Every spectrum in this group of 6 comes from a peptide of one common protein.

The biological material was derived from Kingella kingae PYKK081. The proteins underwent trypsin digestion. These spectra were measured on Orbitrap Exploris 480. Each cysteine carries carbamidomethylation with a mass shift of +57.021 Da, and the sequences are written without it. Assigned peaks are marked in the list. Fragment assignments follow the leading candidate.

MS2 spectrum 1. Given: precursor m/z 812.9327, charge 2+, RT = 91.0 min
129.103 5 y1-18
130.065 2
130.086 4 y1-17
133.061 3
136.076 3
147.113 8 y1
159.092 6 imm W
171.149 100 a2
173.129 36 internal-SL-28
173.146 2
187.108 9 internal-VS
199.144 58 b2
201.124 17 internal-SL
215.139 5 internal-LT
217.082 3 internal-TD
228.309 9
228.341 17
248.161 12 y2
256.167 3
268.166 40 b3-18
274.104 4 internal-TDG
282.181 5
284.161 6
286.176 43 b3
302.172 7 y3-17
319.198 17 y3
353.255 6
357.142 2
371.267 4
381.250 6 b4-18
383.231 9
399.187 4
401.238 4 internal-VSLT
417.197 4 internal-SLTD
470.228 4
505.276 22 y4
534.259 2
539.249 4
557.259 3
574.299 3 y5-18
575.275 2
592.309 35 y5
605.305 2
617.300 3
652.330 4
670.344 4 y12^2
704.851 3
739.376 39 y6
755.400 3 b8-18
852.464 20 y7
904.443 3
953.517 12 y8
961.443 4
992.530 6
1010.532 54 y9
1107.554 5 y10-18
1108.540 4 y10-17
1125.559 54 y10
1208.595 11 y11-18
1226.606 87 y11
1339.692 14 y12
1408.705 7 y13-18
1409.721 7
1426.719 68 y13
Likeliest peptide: VVSLTDGTLFSWATK - very strong

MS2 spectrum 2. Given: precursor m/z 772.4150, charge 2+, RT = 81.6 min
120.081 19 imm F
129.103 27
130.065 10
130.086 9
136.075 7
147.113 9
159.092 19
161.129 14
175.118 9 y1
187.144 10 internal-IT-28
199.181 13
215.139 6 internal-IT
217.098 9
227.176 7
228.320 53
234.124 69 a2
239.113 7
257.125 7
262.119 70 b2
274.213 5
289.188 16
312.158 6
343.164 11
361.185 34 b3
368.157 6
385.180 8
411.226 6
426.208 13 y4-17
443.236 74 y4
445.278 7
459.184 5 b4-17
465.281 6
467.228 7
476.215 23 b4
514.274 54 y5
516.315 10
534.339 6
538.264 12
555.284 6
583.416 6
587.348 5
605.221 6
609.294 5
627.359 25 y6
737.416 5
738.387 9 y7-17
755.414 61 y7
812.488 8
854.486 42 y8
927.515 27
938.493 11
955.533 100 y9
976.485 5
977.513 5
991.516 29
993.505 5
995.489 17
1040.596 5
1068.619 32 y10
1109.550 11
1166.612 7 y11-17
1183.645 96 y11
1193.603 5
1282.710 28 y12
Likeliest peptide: NFVDITVQIAPGNR - very strong

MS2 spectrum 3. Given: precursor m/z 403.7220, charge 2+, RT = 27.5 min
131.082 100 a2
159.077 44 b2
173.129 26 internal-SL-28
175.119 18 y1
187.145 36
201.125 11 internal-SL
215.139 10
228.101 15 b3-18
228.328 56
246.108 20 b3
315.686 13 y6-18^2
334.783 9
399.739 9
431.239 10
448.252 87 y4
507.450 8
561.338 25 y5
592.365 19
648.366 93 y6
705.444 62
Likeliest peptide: SASLSVSR - very strong

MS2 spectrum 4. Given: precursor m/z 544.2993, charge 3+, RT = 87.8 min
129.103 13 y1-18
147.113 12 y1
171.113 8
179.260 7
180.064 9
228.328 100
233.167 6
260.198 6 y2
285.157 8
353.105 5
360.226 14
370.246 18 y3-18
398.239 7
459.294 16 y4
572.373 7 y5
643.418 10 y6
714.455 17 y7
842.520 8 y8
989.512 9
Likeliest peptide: LSNMETLQAALAQIK - very strong

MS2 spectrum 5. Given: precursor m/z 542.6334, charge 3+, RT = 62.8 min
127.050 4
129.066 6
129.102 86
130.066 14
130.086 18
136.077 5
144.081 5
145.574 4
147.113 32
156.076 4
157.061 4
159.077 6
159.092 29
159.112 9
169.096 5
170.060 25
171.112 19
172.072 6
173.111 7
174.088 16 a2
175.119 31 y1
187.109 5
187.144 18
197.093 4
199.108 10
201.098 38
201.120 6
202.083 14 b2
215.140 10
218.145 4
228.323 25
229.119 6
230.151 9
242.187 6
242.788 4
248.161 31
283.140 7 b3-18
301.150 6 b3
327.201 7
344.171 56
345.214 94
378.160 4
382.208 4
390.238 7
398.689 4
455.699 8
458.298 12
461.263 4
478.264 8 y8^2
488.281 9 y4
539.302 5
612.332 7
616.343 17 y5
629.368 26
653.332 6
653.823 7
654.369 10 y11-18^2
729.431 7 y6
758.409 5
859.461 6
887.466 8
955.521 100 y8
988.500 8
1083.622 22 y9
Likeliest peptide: NSVEIKPEIQELAR - very strong

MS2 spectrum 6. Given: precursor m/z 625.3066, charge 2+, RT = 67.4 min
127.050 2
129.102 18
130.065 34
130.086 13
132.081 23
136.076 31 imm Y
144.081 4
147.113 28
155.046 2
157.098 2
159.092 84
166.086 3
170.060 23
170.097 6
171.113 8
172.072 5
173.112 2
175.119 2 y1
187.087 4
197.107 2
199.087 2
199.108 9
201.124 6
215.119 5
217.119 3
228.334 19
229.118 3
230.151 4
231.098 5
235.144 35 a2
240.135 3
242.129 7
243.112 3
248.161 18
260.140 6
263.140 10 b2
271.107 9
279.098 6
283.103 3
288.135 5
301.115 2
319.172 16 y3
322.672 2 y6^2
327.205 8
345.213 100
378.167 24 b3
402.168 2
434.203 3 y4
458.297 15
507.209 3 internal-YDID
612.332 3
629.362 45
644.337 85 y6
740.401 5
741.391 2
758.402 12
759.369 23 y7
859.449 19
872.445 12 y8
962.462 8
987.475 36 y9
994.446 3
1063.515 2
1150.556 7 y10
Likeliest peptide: VYDIDPIDGSR - very strong

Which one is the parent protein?
Outer membrane protein assembly factor BamA (bamA, A0AAX2J2Y1).

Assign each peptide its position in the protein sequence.
NSVEIKPEIQELAR (188-201), VVSLTDGTLFSWATK (237-251), LSNMETLQAALAQIK (340-354), NFVDITVQIAPGNR (383-396), SASLSVSR (505-512), VYDIDPIDGSR (713-723).

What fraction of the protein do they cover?
9% of the protein: 77 of 843 residues.